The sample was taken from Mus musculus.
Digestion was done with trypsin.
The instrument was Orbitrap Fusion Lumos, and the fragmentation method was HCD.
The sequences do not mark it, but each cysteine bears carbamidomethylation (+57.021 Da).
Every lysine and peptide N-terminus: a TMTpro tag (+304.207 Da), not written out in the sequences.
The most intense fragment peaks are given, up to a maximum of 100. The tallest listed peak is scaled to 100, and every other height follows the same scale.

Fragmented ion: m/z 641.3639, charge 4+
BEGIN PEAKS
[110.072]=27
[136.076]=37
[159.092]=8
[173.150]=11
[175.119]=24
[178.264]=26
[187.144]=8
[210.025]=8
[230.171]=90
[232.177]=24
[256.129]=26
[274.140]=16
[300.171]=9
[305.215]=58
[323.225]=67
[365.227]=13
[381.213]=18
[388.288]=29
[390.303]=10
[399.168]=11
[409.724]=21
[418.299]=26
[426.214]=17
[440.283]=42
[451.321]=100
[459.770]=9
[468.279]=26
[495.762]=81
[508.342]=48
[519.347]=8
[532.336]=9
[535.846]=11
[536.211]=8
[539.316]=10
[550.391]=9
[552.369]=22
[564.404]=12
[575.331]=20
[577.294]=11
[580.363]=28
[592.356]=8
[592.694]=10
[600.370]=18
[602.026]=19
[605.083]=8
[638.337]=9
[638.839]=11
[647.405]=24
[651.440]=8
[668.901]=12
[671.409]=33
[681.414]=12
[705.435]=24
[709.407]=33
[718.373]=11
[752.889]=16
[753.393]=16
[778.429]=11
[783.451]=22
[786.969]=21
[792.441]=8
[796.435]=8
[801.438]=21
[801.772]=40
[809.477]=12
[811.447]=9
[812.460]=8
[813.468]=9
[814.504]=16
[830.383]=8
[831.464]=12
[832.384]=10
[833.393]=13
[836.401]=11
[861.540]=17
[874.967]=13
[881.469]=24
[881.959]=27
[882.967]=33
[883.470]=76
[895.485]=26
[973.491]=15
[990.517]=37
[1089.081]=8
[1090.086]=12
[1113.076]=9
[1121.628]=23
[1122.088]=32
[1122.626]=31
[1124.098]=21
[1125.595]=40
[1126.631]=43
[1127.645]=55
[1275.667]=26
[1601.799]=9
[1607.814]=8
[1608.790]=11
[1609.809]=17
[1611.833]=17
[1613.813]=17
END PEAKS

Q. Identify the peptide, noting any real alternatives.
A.
1. MRPWDYPAKQETK (prob. 99%)

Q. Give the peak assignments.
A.
451.321: y1 +K
552.369: y2 +T
681.414: y3 +E
809.477: y4 +Q
705.435: y7++ +PAK
786.969: y8++ +Y
592.356: b2 +MR
990.517: b5 +PWD
495.762: b5++
577.294: b6++ +Y
792.441: y4-NH3
575.331: b2-NH3
973.491: b5-NH3
399.168: PWD internal
136.076: imm(Y)
159.092: imm(W)
305.215: tag ion

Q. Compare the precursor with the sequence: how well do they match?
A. The calculated m/z is 641.3634, so the error is +0.7 ppm.